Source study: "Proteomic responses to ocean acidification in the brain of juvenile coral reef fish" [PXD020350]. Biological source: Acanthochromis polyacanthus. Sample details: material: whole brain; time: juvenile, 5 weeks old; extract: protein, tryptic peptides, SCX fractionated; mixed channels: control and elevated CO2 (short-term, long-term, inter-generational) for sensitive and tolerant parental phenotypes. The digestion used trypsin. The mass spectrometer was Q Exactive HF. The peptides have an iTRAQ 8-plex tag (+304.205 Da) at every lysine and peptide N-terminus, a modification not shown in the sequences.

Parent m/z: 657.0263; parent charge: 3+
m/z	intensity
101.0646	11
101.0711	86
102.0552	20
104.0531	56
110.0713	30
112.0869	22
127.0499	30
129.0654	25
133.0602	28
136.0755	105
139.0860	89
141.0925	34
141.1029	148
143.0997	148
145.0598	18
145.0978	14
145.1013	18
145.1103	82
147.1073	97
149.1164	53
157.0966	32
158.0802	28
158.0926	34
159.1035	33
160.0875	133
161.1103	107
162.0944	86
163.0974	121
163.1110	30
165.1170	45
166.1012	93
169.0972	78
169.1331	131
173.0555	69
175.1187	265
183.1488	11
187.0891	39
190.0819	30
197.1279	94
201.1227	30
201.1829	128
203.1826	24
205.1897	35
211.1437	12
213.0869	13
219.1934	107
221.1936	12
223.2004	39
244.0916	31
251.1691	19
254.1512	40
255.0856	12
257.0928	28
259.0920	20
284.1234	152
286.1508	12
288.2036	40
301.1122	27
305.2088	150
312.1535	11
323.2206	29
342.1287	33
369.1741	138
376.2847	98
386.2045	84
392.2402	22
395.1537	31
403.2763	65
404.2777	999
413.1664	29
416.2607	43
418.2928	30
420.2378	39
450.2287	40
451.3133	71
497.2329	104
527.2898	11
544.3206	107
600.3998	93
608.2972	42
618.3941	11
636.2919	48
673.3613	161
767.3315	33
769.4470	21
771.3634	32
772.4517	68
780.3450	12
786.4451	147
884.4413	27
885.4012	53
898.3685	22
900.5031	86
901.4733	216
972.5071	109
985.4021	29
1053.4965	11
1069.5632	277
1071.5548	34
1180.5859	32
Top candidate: VPVGDQPADIEQQIR
Assignment confidence: almost certain, 99%
Close rivals: none found
Modifications: only the fixed ones | Chemical formula: C78[13C]7H141N24[15N]O28 | Mass error: -0.6 ppm | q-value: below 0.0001 | Order not shown by the fragments: P2-V3, G4-D5
Marked peaks: {"175.1187": "y1", "288.2036": "y2", "416.2607": "y3", "544.3206": "y4", "673.3613": "y5", "786.4451": "y6", "901.4733": "y7", "972.5071": "y8", "1069.5632": "y9", "404.2777": "b1", "600.3998": "b3", "772.4517": "b5", "900.5031": "b6", "158.0926": "y1-NH3", "527.2898": "y4-NH3", "884.4413": "y7-NH3", "1180.5859": "y10-NH3", "376.2847": "a1", "254.1512": "PVG internal", "284.1234": "PAD internal", "301.1122": "GDQ internal", "369.1741": "PVGD internal", "497.2329": "PVGDQ internal", "101.0711": "immonium Q", "102.0552": "immonium E", "112.0869": "immonium R-NH3"}
Probably co-isolated: DMGYNVSMMADSTSR, 3+, precursor 656.96. Ions: y4 450.2287, b3 608.2972, y6 636.2919, y7 767.3315, b4 771.3634, b5 885.4012, y8 898.3685, y9 985.4021